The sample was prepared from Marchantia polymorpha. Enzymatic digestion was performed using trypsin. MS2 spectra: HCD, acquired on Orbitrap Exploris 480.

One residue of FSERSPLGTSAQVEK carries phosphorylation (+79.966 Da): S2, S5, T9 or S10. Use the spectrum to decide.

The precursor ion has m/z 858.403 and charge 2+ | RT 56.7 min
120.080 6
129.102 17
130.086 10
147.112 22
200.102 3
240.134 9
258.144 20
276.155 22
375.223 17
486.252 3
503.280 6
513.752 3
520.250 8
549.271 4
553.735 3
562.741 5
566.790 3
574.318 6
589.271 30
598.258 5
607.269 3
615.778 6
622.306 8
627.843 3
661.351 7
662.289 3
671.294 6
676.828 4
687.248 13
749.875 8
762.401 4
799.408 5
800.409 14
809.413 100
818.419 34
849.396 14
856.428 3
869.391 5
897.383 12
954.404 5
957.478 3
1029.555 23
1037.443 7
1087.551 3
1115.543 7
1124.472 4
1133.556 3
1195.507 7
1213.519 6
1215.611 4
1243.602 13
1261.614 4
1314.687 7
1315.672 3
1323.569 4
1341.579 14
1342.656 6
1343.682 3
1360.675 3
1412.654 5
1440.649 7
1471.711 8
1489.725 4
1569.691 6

b4 at 520.250 and y12++ at 676.828 can be explained by S5 but not by S2. The ion evidence from b5 at 687.248, b7 at 897.383 and y10 at 1029.555 matches a modified S5 and not a modification on T9. Checked against b5 at 687.248, b7 at 897.383 and y10 at 1029.555: S5 fits, no fit for S10. The modification is assigned to S5: FSERS[Phospho]PLGTSAQVEK.

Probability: 0.99
Peak identities: 120.080 (Imm-F) | 129.102 (y1-H2O) | 130.086 (y1-NH3) | 147.112 (y1) | 200.102 (internal AQ) | 258.144 (y2-H2O) | 276.155 (y2) | 375.223 (y3) | 486.252 (y4-NH3) | 503.280 (y4) | 520.250 (b4) | 562.741 (b10-H2O++) | 574.318 (y5) | 589.271 (b5-H3PO4) | 598.258 (b11-H2O++) | 607.269 (b11++) | 622.306 (b12-H3PO4++) | 627.843 (y12-H3PO4++) | 661.351 (y6) | 662.289 (b12-H2O++) | 671.294 (b12++) | 676.828 (y12++) | 687.248 (b5) | 762.401 (y7) | 799.408 (b7-H3PO4) | 809.413 (precursor-H3PO4++) | 849.396 (precursor-H2O++) | 856.428 (b8-H3PO4) | 869.391 (a7) | 897.383 (b7) | 954.404 (b8) | 957.478 (b9-H3PO4) | 1029.555 (y10) | 1037.443 (b9-H2O) | 1115.543 (b11-H3PO4) | 1124.472 (b10-H2O) | 1195.507 (b11-H2O) | 1213.519 (b11) | 1243.602 (b12-H3PO4) | 1323.569 (b12-H2O) | 1341.579 (b12) | 1412.654 (a13) | 1440.649 (b13) | 1471.711 (b14-H3PO4) | 1569.691 (b14)